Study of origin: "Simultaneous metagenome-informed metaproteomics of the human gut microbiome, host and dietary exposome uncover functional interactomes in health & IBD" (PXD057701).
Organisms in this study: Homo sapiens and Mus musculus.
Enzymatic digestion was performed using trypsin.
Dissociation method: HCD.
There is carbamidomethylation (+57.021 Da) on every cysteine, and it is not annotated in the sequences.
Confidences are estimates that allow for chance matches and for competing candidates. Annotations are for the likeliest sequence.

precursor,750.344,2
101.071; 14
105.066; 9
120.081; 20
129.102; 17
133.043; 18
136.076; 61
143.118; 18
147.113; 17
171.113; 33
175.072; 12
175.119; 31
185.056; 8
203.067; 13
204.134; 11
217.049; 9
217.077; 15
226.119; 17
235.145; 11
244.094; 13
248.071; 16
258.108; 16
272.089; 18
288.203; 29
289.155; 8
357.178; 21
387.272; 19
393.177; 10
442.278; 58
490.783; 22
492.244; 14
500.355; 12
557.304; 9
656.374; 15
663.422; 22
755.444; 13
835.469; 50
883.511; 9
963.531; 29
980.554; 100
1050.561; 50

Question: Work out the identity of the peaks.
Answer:
175.12  y1 +R
288.20  y2 +L
387.27  y3 +V
500.36  y4 +L
663.42  y5 +Y
835.47  y7 +GD
963.53  y8 +Q
1050.56  y9 +S
203.07  b2 +DS
185.06  b2-18
272.09  b3-18
175.07  a2
101.07  imm(Q)
133.04  imm(C(cam))
136.08  imm(Y)

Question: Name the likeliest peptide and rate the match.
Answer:
#1 DSSCSQGDYLVLR (99%)

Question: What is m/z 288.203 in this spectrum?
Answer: At m/z 288.203: y2, corresponding to the last 2 residues (LR), charge 1+.

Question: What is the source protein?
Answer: Cubilin (Cubn, Q9JLB4, Mus musculus), residues 2144 to 2156.

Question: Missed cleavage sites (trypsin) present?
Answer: Zero.

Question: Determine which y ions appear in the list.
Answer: y1, y2, y3, y4, y5, y7, y8 and y9.